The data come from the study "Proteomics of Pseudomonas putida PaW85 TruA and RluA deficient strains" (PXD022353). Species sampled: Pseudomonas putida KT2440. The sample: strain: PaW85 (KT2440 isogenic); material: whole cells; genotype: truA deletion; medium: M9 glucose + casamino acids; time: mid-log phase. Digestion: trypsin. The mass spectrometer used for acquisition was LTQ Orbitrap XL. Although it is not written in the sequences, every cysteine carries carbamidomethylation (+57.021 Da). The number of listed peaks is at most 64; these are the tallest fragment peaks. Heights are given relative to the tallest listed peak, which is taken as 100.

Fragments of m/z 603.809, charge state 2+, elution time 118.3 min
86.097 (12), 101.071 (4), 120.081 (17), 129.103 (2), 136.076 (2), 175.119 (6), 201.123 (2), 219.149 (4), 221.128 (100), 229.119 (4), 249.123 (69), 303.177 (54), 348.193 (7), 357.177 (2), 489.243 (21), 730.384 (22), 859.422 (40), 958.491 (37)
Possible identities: {"TFVEQIADQR": "99%"}
Modifications: none | Elemental formula: C52H83N15O18 | Calculated monoisotopic mass: 1205.6041 Da | Intensity explained: 98% | Bonds covered: 6 of 9 | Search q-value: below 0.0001 | Protein: Aminopeptidase (PP_0750, Q88PU8) | Residues: 81-90 | Order not shown by the fragments: T1-F2, Q5-I6, A7-D8
What each peak is: 221.128 -> a2, 249.123 -> b2, 303.177 -> y2, 859.422 -> y7, 958.491 -> y8, 730.384 -> y6, 489.243 -> y4, 120.081 -> F immonium, 86.097 -> L/I immonium, 348.193 -> b3, 175.119 -> y1, 229.119 -> internal VE, 101.071 -> Q immonium, 357.177 -> y6-NH3^2, 201.123 -> internal VE-CO